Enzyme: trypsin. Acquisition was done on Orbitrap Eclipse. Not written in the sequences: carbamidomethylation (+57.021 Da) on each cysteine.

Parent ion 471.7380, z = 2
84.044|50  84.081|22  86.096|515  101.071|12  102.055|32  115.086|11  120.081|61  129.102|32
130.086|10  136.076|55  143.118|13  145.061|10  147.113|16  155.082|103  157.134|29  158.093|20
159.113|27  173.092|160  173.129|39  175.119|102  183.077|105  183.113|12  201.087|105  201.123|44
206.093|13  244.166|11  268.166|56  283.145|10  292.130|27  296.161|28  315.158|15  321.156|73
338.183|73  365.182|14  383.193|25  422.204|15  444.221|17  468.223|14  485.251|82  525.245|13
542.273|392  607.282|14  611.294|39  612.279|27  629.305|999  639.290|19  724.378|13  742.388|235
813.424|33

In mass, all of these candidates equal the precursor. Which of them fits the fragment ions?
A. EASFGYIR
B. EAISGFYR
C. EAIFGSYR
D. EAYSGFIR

B fits best. The matched b and y ions number 4 for A, 9 for B, 7 for C and 4 for D.

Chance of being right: 0.99
Fragment ions:
175.12: y1
338.18: y2
485.25: y3
542.27: y4
629.31: y5
315.16: y5++
742.39: y6
813.42: y7
201.09: b2
158.09: y1-NH3
321.16: y2-NH3
468.22: y3-NH3
525.25: y4-NH3
611.29: y5-H2O
612.28: y5-NH3
724.38: y6-H2O
183.08: b2-H2O
296.16: b3-H2O
383.19: b4-H2O
102.06: a1
173.09: a2
145.06: internal SG
173.13: internal IS-CO
183.11: internal IS-H2O
201.12: internal IS
292.13: internal SGF
84.04: imm(E-H2O)
86.10: imm(L/I)
120.08: imm(F)
136.08: imm(Y)